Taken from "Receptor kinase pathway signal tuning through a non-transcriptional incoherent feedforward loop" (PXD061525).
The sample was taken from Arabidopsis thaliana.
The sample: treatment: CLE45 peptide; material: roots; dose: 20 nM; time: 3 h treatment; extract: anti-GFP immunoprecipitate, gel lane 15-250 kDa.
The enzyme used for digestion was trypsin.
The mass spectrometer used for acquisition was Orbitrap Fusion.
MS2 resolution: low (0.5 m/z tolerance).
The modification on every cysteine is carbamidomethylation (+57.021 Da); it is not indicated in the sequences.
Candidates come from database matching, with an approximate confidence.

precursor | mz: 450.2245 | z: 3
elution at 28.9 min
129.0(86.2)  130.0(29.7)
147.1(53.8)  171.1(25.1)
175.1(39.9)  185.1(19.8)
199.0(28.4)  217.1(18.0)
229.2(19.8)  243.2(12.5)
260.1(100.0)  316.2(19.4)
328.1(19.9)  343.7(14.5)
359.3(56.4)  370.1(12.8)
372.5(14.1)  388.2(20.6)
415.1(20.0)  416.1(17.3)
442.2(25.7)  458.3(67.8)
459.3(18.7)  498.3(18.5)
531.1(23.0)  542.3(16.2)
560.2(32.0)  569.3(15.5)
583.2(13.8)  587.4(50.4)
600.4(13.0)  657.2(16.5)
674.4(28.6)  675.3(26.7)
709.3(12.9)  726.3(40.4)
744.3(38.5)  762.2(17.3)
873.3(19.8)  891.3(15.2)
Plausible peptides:
1. GSKDGDDSEVVLK, probability 0.99
Mods: none
Elemental formula: C55H93N15O24
Calculated monoisotopic mass: 1347.6518 Da
Error: -0.1 ppm
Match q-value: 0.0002
Measured neutral mass: 1347.652 Da
Annotated peaks:
129.0(86.2)[y1-H2O]  130.0(29.7)[unknown]
147.1(53.8)[y1]  171.1(25.1)[unknown]
175.1(39.9)[unknown]  185.1(19.8)[unknown]
199.0(28.4)[unknown]  217.1(18.0)[unknown]
229.2(19.8)[unknown]  243.2(12.5)[unknown]
260.1(100.0)[y2]  316.2(19.4)[unknown]
328.1(19.9)[unknown]  343.7(14.5)[unknown]
359.3(56.4)[y3]  370.1(12.8)[b4-H2O]
372.5(14.1)[unknown]  388.2(20.6)[b4]
415.1(20.0)[unknown]  416.1(17.3)[unknown]
442.2(25.7)[unknown]  458.3(67.8)[y4]
459.3(18.7)[y4 13C]  498.3(18.5)[unknown]
531.1(23.0)[unknown]  542.3(16.2)[unknown]
560.2(32.0)[b6]  569.3(15.5)[y5-H2O]
583.2(13.8)[unknown]  587.4(50.4)[y5]
600.4(13.0)[unknown]  657.2(16.5)[b7-H2O]
674.4(28.6)[y6]  675.3(26.7)[unknown]
709.3(12.9)[unknown]  726.3(40.4)[unknown]
744.3(38.5)[b8-H2O]  762.2(17.3)[b8]
873.3(19.8)[b9-H2O]  891.3(15.2)[b9]